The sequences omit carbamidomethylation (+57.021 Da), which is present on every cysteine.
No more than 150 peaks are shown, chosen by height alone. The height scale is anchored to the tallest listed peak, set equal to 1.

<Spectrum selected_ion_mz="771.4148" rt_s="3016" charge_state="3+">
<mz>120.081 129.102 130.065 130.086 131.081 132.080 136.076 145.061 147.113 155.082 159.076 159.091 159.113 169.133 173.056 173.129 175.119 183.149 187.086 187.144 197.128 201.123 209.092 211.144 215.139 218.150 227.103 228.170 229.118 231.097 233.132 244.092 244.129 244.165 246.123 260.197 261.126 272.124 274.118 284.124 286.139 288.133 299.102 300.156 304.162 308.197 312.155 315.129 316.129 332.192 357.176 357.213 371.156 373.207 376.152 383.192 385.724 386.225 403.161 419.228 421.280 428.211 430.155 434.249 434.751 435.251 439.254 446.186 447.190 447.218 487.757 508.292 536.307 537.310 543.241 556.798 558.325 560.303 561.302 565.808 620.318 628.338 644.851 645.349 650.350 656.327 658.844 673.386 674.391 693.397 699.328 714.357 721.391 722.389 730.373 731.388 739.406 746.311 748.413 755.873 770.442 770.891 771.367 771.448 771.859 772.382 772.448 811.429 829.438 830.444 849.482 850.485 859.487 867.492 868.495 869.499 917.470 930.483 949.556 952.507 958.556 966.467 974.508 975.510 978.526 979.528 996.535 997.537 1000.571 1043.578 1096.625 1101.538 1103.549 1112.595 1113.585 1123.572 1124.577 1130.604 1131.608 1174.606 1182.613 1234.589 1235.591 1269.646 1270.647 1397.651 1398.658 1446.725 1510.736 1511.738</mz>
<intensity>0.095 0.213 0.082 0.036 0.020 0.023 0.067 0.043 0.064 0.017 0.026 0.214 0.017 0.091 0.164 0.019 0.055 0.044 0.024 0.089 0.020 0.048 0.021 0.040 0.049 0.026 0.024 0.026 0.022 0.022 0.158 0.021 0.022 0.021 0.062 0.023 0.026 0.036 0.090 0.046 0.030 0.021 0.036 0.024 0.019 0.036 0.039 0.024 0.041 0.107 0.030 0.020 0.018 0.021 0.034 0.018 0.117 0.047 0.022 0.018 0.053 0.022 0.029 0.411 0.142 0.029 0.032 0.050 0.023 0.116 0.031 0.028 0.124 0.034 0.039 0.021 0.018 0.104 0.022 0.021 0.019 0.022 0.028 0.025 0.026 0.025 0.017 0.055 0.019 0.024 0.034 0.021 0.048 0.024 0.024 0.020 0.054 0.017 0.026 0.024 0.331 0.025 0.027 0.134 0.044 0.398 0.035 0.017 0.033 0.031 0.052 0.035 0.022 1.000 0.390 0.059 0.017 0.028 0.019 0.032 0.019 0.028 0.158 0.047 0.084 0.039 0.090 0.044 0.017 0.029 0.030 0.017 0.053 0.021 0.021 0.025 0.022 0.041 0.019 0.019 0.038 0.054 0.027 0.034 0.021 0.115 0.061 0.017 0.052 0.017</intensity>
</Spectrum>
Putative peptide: (carb)-EVKKDSVTLSWEPPLIDGGAK [90%]
PTMs: carbamylation on the N-terminus
Molecular formula: C103H166N26O34
Error: +7.2 ppm
Matched intensity: 59%
Cleavages seen: 16 of 20
Protein: Titin (TTN, Q8WZ42)
Protein positions: 26136-26156
Organism: Homo sapiens
Fragment ions:
* 147.113 = y1
* 218.150 = y2
* 332.192 = y4
* 447.218 = y5
* 560.303 = y6
* 673.386 = y7
* 385.724 = y8 2+
* 867.492 = y9
* 434.249 = y9 2+
* 996.535 = y10
* 1182.613 = y11
* 1269.646 = y12
* 173.056 = b1
* 272.124 = b2
* 730.373 = b6
* 829.438 = b7
* 930.483 = b8
* 1043.578 = b9
* 1130.604 = b10
* 565.808 = b10 2+
* 658.844 = b11 2+
* 129.102 = y1-H2O
* 130.086 = y1-NH3
* 201.123 = y2-NH3
* 849.482 = y9-H2O
* 978.526 = y10-H2O
* 383.192 = b3-NH3
* 357.176 = b6-NH3 2+
* 811.429 = b7-H2O
* 1112.595 = b10-H2O
* 1113.585 = b10-NH3
* 556.798 = b10-H2O 2+
* 714.357 = b12-H2O 2+
* 145.061 = a1
* 244.129 = a2
* 183.149 = int. PL-CO
* 187.144 = int. TL-CO
* 197.128 = int. TL-H2O
* 209.092 = int. EP-H2O
* 211.144 = int. PL
* 215.139 = int. TL
* 227.103 = int. EP
* 228.170 = int. VK
* 229.118 = int. ID
* 246.123 = int. SW-CO
* 274.118 = int. SW
* 286.139 = int. IDG
* 288.133 = int. WE-CO
* 308.197 = int. PPL
* 316.129 = int. WE
* 403.161 = int. SWE
* 421.280 = int. PPLI
* 439.254 = int. PLID
* 536.307 = int. PPLID
* 159.091 = immonium W
* 386.225 = y8 2+ isotope
* 434.751 = y9 2+ isotope
* 435.251 = y9 2+ 2nd isotope
* 537.310 = int. PPLID isotope
* 561.302 = y6 isotope
* 674.391 = y7 isotope
* 830.444 = b7 isotope
* 850.485 = y9-H2O isotope
* 868.495 = y9 isotope
* 869.499 = y9 2nd isotope
* 979.528 = y10-H2O isotope
* 997.537 = y10 isotope
* 1131.608 = b10 isotope
* 1270.647 = y12 isotope

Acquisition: The sample material stems from Homo sapiens. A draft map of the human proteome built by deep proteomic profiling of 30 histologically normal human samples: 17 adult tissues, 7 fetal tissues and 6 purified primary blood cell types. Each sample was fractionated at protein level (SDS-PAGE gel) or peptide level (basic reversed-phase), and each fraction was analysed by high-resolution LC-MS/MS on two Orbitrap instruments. Protease for the digest: trypsin. Note that fragmentation was by HCD.